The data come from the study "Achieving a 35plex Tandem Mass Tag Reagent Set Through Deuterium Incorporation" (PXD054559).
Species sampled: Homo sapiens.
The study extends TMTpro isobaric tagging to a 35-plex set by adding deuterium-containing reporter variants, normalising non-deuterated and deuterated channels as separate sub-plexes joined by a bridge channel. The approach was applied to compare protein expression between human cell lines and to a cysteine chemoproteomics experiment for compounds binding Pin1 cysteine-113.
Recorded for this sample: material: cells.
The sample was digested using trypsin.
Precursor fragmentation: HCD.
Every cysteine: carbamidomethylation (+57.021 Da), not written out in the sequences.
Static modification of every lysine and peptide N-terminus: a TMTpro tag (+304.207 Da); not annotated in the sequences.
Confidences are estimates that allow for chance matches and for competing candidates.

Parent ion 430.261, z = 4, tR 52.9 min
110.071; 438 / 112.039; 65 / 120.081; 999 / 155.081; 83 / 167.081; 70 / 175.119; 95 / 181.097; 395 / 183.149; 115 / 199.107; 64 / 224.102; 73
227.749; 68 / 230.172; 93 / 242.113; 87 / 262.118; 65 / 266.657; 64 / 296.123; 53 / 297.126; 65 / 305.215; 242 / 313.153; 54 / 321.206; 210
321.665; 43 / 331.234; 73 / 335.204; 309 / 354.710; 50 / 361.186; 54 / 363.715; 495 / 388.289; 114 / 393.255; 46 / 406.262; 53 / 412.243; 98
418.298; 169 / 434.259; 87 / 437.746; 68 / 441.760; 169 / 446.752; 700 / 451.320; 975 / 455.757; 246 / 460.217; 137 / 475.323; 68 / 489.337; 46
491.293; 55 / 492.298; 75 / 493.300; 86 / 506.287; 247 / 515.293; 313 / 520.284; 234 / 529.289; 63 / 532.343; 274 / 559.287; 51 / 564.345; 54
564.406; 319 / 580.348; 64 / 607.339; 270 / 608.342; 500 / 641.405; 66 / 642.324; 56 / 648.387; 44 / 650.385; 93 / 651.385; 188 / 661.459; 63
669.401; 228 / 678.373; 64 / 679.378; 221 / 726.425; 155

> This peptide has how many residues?
11 residues long.

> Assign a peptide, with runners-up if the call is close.
1. LGGHGPSFPLK | 99%

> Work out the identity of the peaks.
451.320 -> y1 +K | 564.406 -> y2 +L | 661.459 -> y3 +P | 331.234 -> y3++ | 418.298 -> b1 +L | 475.323 -> b2 +G | 532.343 -> b3 +G | 669.401 -> b4 +H | 335.204 -> b4++ | 726.425 -> b5 +G | 363.715 -> b5++ | 412.243 -> b6++ +P | 455.757 -> b7++ +S | 529.289 -> b8++ +F | 651.385 -> b4-H2O | 354.710 -> b5-H2O++ | 446.752 -> b7-H2O++ | 520.284 -> b8-H2O++ | 641.405 -> a4 | 155.081 -> int. GP | 224.102 -> int. GPS-H2O | 242.113 -> int. GPS | 110.071 -> imm(H) | 120.081 -> imm(F) | 305.215 -> tag ion

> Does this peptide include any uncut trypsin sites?
Count: 0.